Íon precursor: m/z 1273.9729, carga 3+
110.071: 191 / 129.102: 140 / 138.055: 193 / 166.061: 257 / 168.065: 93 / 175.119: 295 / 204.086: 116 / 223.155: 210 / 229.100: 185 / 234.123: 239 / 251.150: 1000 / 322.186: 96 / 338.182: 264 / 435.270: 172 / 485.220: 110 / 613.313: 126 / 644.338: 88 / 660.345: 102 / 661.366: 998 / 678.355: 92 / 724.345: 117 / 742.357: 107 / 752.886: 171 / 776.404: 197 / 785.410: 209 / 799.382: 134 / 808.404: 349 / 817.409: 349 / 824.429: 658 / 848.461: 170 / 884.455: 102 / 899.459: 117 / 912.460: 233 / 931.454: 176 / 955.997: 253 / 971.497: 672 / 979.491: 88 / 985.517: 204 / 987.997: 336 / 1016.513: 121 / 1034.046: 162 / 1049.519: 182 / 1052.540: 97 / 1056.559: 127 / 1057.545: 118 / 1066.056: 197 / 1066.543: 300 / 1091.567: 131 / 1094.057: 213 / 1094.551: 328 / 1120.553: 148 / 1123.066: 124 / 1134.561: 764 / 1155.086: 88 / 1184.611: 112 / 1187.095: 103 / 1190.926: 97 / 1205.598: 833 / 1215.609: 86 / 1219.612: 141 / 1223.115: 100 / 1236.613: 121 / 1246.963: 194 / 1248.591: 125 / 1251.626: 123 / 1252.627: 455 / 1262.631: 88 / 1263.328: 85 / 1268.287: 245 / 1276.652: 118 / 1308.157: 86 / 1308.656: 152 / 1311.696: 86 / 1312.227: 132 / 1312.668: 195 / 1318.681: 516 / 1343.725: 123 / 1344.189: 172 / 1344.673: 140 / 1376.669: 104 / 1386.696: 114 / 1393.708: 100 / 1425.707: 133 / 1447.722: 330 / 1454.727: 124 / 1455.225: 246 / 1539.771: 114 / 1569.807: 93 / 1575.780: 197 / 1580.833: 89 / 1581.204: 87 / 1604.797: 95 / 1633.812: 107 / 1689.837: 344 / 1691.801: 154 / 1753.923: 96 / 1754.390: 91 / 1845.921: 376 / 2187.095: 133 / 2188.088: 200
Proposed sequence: LHSM[Oxidation]KEGIHAQQKEPMIGVNQELAYFYPELFR (99%)
Error: +1.5 ppm; Explained intensity: 69%; Cleavages seen: 27 of 31; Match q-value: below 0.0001; Source protein: Alpha-S1-casein (CSN1S1, P02662)
Annotation: 110.071 (imm(H)), 175.119 (y1), 223.155 (a2), 229.100 (internal-PM), 251.150 (b2), 322.186 (y2), 338.182 (b3), 435.270 (y3), 485.220 (b4), 613.313 (b5), 644.338 (y5-NH3), 661.366 (y5), 678.355 (b6-CH4SO), 724.345 (b6-H2O), 742.357 (b6), 752.886 (b13^2), 799.382 (b7), 808.404 (b14-H2O^2), 817.409 (b14^2), 824.429 (y6), 848.461 (b8-CH4SO), 912.460 (b8), 931.454 (b16^2), 971.497 (y7), 979.491 (b17-NH3^2), 985.517 (b9-CH4SO), 987.997 (b17^2), 1016.513 (b18^2), 1049.519 (b9), 1056.559 (b10-CH4SO), 1094.057 (y18^2), 1094.551 (y18^2 isotope), 1120.553 (b10), 1123.066 (b20^2), 1134.561 (y8), 1184.611 (b11-CH4SO), 1187.095 (b21^2), 1205.598 (y9), 1251.626 (b22^2), 1268.287 (prec-NH3^3), 1308.157 (b23^2), 1308.656 (b23^2 isotope), 1312.668 (b12-CH4SO), 1318.681 (y10), 1376.669 (b12), 1447.722 (y11), 1454.727 (y24^2), 1455.225 (y24^2 isotope), 1539.771 (y26^2), 1569.807 (b14-CH4SO), 1575.780 (y12), 1633.812 (b14), 1689.837 (y13), 1845.921 (y15), 2187.095 (y18), 2188.088 (y18 isotope)

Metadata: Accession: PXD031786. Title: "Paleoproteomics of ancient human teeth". Origin (species): Homo sapiens. Metaproteomes of ancient human teeth from historic sites were characterised by shotgun proteomics to identify human and microbial proteins and their origins. Several teeth were each analysed as multiple sub-samples, using an iterative database search strategy. Sample conditions: material: ancient tooth. Proteolytic enzyme: trypsin. The mass spectrometer was Orbitrap Exploris 480.